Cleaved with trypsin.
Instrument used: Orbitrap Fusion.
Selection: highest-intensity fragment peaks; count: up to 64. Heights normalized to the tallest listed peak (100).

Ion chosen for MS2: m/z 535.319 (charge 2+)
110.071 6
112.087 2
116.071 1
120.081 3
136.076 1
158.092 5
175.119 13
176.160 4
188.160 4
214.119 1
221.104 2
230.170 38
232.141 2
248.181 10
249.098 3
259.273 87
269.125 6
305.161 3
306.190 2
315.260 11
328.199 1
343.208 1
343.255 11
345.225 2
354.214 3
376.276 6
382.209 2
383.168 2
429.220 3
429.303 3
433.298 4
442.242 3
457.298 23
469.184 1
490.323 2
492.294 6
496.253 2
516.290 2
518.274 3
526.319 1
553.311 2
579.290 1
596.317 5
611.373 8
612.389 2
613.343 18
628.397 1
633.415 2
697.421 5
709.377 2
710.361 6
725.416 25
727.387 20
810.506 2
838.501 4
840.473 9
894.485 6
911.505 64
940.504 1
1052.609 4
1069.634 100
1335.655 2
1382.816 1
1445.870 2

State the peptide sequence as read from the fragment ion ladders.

At charge 2+, a precursor m/z of 535.319 gives a neutral mass of 1068.623 Da.

y-ion ladder, read starting at the C-terminus, from H2O plus a proton (19.018):
y1 175.119: +156.101 = R
y2 232.141: +57.022 = G
y3 345.225: +113.084 = L/I
y5 516.290: +171.065 = perhaps G + N (order unknown)
y6 613.343: +97.053 = P
y7 727.387: +114.044 = N
Subtract the last y ion from the whole peptide (MH+): 342.24 = L/I with the terminal +229.16

b ions, from the N-terminus, starting at a proton (1.007):
b1 343.255: +342.248 = L/I with the terminal +229.16
b2 457.298: +114.043 = N
b4 611.373: +154.075 = perhaps G + P (order unknown)
b5 725.416: +114.043 = N
b6 838.501: +113.085 = L/I
From the last b ion up to MH+ less water: 213.12 = perhaps G + R, or N + V (order unknown)

Across the two ladders, b 611.373 to the complement of y 516.290: 57.03 = G

The peptide comes out as [TMT6plex]-INPGNIGR, calculated mass 1068.624 Da. Caveat: nothing in these steps tells L from I.

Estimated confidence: near certain
Assignments: 112.087 = imm. R-NH3, 158.092 = y1-NH3, 175.119 = y1, 230.170 = tag ion, 232.141 = y2, 269.125 = int(NPG), 315.260 = a1, 328.199 = y3-NH3, 343.255 = b1, 345.225 = y3, 382.209 = int(PGNI), 383.168 = int(NPGN), 429.303 = a2, 442.242 = y4-NH3, 457.298 = b2, 516.290 = y5, 526.319 = precursor-H2O 2+, 596.317 = y6-NH3, 611.373 = b4, 613.343 = y6, 697.421 = a5, 710.361 = y7-NH3, 725.416 = b5, 727.387 = y7, 810.506 = a6, 838.501 = b6, 1069.634 = precursor